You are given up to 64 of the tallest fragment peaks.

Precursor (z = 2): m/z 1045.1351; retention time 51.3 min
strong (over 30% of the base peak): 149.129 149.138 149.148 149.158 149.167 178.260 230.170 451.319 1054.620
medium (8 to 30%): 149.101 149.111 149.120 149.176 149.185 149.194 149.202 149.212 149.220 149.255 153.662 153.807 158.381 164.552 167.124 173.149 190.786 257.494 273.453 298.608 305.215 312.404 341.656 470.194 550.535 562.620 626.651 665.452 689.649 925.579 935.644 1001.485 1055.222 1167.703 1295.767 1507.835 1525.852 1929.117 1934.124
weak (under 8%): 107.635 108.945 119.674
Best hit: [TMTpro]-GK[TMTpro]MELQETIK[TMTpro] (99%)
Elemental formula: C74[13C]21H164N16[15N]6O26S; Bond coverage: 7 of 9; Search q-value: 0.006; From protein: NADH dehydrogenase [ubiquinone] 1 alpha subcomplex subunit 6 (Ndufa6, Q9CQZ5); Protein positions: 89-98
Assignments: 451.32: y1, 1054.62: b4, 1295.77: b6, 1167.70: b5, 1507.84: b8-H2O, 1525.85: b8, 305.22: intact tag, 665.45: y3, 925.58: b3

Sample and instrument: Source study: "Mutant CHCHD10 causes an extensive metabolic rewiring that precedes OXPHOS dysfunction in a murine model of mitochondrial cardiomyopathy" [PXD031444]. The specimen is from Mus musculus. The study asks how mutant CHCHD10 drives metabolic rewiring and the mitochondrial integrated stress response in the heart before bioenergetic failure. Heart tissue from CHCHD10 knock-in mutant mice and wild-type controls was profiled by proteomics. Sample details: material: heart. The proteins underwent trypsin digestion. The instrument in this experiment was Orbitrap Fusion Lumos; ions were fragmented by HCD.